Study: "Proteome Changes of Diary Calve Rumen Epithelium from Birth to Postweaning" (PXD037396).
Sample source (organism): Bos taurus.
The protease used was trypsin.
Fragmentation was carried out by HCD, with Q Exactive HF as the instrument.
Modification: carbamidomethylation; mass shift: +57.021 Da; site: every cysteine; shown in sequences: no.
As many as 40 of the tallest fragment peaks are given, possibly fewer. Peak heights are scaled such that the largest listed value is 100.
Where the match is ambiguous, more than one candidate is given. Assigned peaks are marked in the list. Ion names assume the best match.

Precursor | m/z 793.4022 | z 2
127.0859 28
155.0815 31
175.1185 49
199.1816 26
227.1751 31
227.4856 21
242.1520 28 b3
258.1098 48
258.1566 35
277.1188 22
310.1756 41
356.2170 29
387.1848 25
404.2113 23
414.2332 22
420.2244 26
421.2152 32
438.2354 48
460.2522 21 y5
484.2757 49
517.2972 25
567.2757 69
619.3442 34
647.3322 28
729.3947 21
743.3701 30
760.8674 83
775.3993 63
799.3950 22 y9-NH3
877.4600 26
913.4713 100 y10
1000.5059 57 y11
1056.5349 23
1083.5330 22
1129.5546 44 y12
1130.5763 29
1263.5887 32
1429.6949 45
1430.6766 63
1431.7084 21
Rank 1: AAVSQESPGGLEAGNAK (strong)
Mass error: +9.8 ppm | Matched intensity: 18% | Bond coverage: 5 of 16 | Protein match: PDS5 cohesin associated factor A (PDS5A, A0A3Q1MP68) | Taxon: Bos taurus